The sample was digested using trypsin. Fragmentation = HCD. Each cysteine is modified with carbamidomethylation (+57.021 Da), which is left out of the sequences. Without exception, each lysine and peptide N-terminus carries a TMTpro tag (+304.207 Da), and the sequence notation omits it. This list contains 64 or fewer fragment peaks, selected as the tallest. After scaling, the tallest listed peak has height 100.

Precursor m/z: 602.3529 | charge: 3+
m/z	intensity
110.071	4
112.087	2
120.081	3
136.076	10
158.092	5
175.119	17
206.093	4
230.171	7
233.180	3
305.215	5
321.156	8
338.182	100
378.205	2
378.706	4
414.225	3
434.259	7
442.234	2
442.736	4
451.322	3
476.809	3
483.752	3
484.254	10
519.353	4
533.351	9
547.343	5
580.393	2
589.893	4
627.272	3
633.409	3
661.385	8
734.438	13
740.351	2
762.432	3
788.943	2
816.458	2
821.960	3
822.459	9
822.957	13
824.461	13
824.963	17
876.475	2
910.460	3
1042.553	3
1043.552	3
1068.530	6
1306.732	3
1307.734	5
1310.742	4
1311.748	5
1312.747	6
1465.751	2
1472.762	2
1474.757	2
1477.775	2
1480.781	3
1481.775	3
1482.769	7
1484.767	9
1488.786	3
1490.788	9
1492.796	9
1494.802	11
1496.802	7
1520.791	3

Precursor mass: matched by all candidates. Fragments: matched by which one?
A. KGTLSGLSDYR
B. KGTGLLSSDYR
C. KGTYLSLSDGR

Final answer: B, KGTGLLSSDYR. Matches among the b and y ions: 6 for A, 11 for B and 3 for C.

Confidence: high, 99%
Fragment annotation:
112.087  imm. R-NH3
136.076  imm. Y
158.092  y1-NH3
175.119  y1
305.215  intact tag
321.156  y2-NH3
338.182  y2
476.809  b4²⁺
533.351  b5²⁺
589.893  b6²⁺
627.272  y5
633.409  b7²⁺
734.438  b9²⁺
740.351  y6
910.460  y8
1068.530  y10